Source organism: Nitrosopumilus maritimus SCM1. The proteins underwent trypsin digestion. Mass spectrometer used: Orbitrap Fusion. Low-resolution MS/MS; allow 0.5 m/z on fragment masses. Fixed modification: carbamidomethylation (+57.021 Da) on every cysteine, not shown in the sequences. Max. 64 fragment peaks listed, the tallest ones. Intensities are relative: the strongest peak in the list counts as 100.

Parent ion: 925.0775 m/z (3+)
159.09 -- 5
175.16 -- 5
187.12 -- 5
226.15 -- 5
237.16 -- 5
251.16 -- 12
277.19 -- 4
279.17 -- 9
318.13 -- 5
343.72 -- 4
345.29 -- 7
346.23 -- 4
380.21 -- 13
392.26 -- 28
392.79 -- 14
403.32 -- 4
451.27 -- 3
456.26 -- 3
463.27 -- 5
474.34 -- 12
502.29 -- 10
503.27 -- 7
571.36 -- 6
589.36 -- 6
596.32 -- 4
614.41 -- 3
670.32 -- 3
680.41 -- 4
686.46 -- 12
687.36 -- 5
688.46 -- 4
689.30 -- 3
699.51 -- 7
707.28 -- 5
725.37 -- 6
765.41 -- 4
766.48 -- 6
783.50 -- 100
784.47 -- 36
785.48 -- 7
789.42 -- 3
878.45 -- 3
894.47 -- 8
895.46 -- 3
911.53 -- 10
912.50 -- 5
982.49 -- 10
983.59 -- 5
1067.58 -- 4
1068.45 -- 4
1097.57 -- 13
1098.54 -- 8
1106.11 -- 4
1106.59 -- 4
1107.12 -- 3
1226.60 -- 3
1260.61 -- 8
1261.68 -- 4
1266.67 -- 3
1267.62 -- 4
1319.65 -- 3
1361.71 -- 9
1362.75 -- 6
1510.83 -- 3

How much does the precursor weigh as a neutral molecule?
Neutral mass: 2772.211 Da; formula: (m/z − 1.00728) × 3.

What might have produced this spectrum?
1) DYTTDEPQFESVTYDAQPPDEGLR	very high

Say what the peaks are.
y1+	175.16
a2+	251.16
b2+	279.17
y6++	343.72
y3+	345.29
b3+	380.21
y7++	392.26
b4-H2O+	463.27
y4+	474.34
y5-H2O+	571.36
y5+	589.36
b5+	596.32
y6+	686.46
y6+ M+1	687.36
b6-H2O+	707.28
b6+	725.37
y7-NH3+	766.48
y7+	783.50
y7+ M+1	784.47
y8-NH3+	894.47
y8-NH3+ M+1	895.46
y8+	911.53
y9+	982.49
y9+ M+1	983.59
y10+	1097.57
y10+ M+1	1098.54
b10+	1226.60
y11+	1260.61
y11+ M+1	1261.68
y12+	1361.71
y12+ M+1	1362.75

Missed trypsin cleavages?
Missed sites: 0.